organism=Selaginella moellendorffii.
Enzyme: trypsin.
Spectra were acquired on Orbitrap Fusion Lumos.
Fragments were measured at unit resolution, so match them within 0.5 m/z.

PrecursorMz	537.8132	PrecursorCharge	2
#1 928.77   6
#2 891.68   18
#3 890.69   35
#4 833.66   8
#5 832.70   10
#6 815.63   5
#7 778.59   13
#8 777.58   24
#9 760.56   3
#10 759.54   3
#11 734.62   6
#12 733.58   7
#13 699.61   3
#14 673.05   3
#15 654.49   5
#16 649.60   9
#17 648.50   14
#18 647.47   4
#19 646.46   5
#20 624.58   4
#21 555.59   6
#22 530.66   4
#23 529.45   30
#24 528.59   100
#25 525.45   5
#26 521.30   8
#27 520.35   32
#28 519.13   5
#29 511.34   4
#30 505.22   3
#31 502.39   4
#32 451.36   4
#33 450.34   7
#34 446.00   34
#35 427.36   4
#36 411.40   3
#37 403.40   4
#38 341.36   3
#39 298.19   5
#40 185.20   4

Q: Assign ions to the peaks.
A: 185.20 = b2 | 298.19 = b3 | 427.36 = b4 | 446.00 = y7(2+) | 520.35 = y4 | 521.30 = y4 M+1 | 528.59 = precursor-18(2+) | 555.59 = b5 | 624.58 = a6 | 648.50 = y5 | 759.54 = y6-18 | 777.58 = y6 | 778.59 = y6 M+1 | 815.63 = b7 | 890.69 = y7 | 891.68 = y7 M+1 | 928.77 = b8

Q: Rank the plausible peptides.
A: ALLEQPYLK 99%

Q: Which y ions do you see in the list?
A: y4, y5, y6 and y7.

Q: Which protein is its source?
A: Elongation factor Ts (SELMODRAFT_60716, D8QTN3), residues 836 to 844 (other genes whose proteins hold it: 1).

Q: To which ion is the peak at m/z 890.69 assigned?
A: mz=890.69; ion=y7; description=the last 7 residues (LEQPYLK), charge 1+

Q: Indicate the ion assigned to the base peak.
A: For m/z 528.59, the assignment is precursor-18(2+): the whole peptide after loss of water.